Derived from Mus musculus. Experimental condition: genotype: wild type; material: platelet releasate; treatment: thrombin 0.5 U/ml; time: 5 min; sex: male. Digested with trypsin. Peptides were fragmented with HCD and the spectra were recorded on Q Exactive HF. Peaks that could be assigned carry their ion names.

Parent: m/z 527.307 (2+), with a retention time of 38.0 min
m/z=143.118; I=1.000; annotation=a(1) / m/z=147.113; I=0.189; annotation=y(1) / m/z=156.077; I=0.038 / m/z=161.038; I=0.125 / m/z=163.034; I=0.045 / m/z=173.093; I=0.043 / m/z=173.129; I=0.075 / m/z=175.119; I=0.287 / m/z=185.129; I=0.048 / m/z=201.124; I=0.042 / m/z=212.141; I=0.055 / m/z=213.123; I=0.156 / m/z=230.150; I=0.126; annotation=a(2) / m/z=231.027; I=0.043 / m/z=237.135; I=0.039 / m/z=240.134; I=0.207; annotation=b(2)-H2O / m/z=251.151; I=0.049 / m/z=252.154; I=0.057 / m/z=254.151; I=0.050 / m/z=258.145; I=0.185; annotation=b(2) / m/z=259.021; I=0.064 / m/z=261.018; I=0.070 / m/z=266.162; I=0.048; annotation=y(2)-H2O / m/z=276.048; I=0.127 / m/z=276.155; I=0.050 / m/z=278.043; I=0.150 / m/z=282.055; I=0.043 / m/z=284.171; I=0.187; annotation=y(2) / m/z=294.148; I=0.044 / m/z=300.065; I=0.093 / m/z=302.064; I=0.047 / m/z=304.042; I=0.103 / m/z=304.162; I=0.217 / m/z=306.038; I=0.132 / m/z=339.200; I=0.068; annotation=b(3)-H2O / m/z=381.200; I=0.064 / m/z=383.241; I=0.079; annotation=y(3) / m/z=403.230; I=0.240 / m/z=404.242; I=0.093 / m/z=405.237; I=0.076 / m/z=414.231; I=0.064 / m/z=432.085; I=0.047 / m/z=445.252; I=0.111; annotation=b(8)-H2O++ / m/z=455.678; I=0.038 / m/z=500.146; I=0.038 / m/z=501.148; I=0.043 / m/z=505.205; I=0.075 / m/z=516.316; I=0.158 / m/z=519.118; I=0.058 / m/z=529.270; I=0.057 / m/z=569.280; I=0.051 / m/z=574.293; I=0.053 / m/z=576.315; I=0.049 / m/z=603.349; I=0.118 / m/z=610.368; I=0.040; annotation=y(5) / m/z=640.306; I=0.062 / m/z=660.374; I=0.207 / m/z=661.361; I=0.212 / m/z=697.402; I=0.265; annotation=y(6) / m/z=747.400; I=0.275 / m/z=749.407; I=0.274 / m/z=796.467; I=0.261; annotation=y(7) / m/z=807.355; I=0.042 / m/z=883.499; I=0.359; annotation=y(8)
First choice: (+57.02)-LSVSQVVHK
How sure: 0.80